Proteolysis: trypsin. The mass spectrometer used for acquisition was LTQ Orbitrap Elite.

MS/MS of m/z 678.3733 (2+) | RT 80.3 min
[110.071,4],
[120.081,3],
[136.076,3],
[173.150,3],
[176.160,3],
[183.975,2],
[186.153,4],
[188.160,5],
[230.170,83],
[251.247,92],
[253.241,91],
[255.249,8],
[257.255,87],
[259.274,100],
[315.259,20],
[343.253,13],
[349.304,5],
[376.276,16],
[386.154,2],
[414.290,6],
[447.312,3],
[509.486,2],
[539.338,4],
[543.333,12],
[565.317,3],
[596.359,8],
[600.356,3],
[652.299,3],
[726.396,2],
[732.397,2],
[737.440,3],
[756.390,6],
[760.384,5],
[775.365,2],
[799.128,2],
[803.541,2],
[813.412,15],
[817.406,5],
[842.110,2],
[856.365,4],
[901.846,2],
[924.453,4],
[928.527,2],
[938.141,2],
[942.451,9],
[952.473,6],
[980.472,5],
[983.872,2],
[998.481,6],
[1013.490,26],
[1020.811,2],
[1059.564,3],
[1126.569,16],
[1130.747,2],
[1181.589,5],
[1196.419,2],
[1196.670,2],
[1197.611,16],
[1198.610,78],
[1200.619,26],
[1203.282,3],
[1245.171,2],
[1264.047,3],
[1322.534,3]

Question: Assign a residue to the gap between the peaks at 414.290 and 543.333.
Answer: Gap: 129.043 | Match: glutamate (E) | Residue mass: 129.043

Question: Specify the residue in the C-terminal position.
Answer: K (lysine).

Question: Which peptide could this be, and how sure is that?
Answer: [+229.1629]-IAEGC[+57.0215]GYK[+229.1629] [confident, 99%]

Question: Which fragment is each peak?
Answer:
230.170,cleaved tag
1013.490,y7+
315.259,a1+
376.276,y1+
813.412,y5+
343.253,b1+
543.333,b3+
942.451,y6+
596.359,y3+
414.290,b2+
756.390,y4+
952.473,a7+
817.406,b6+
980.472,b7+
760.384,b5+
539.338,y2+
600.356,b4+
136.076,immonium Y

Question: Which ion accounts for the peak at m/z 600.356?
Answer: Assignment for m/z 600.356: b4+, i.e. the first 4 residues (IAEG), charge 1+.

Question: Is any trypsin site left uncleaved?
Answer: It has none.

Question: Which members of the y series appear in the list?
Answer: y1, y2, y3, y4, y5, y6 and y7.

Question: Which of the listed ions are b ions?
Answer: b1, b2, b3, b4, b5, b6 and b7.